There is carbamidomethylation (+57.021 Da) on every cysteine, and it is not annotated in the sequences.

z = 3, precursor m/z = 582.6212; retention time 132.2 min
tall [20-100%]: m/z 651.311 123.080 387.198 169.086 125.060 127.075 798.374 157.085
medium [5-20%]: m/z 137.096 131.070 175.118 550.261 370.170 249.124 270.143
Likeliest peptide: SSLNTFLNAFTYPDR
How sure: 90%
Modifications: none | Monoisotopic mass: 1744.8420 Da | Error: -0.2 ppm | Source protein: Peptidase M16C associated domain-containing protein (CHLRE_01g020918v5, A0A2K3E651) | Protein's organism: Chlamydomonas reinhardtii | Neutral mass: 1744.842 Da
Fragment matches: y1 (175.118); int(TF) (249.124); b3-H2O (270.143); y3-NH3 (370.170); y3 (387.198); y4 (550.261); y5 (651.311); y6 (798.374)

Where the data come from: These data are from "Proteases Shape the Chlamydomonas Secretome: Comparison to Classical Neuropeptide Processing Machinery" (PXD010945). Sample source (organism): Chlamydomonas reinhardtii. Experimental condition: material: soluble secretome of mating gametes; extract: SDS-PAGE gel slice, tryptic digest. The digestion used trypsin. The mass spectrometer was Orbitrap Fusion.